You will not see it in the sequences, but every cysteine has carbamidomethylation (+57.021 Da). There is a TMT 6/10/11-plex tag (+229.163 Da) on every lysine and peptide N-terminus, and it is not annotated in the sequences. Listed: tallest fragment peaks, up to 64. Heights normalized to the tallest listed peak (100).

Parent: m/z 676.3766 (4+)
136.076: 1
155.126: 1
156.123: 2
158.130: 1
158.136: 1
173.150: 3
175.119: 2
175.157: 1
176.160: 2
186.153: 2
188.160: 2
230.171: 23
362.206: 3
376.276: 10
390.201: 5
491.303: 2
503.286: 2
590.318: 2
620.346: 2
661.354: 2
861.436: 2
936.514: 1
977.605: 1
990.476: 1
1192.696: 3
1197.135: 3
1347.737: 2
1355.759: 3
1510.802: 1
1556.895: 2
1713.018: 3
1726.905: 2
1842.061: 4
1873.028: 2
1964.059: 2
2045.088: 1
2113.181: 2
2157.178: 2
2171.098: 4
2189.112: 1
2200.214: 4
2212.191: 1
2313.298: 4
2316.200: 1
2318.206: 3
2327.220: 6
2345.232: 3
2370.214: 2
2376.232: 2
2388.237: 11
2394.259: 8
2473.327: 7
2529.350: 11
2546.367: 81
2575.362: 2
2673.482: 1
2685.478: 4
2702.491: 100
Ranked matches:
1) CLSAAEEKYSQKEDK (confidence 99%)
Modifications: only the fixed ones
Formula: C106[13C]16H200N24[15N]4O37S
Calculated mass: 2701.4768 Da
Precursor mass error: +0.2 ppm
Cleavages seen: 12 of 14
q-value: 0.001
Order taken from the database: A5-E6, S10-Q11
Annotated peaks:
- imm(Y), 136.08
- cleaved tag, 230.17
- a_1, 362.21
- y_1, 376.28
- b_1, 390.20
- y_2, 491.30
- b_2, 503.29
- b_3, 590.32
- y_3, 620.35
- b_4, 661.35
- b_6, 861.44
- y_4, 977.61
- b_7, 990.48
- y_6, 1192.70
- b_8, 1347.74
- y_7, 1355.76
- b_9, 1510.80
- y_8, 1713.02
- y_9, 1842.06
- y_12, 2113.18
- y_13, 2200.21
- b_13, 2212.19
- y_14, 2313.30
- b_14, 2327.22
- parent, 2702.49

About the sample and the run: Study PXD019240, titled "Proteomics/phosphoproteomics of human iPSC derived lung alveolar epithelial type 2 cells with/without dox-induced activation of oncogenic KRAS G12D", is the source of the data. Sample source (organism): Homo sapiens. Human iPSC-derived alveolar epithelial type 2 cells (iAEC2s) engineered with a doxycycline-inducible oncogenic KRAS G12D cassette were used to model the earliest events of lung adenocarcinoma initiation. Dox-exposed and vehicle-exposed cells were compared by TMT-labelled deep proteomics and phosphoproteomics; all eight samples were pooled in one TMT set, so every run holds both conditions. Experimental condition: strain: iPSC line with NKX2-1 GFP and SFTPC tdTomato reporters; material: iPSC-derived alveolar epithelial type 2 cells; genotype: doxycycline-inducible KRAS G12D in AAVS1; extract: whole proteome; tmt mix: doxycycline vs vehicle. Proteins were cut into peptides with trypsin. Analysis was carried out on Q Exactive HF-X. Peaks come from MaxQuant's processed lists, in which most multiply charged fragments are given as 1+.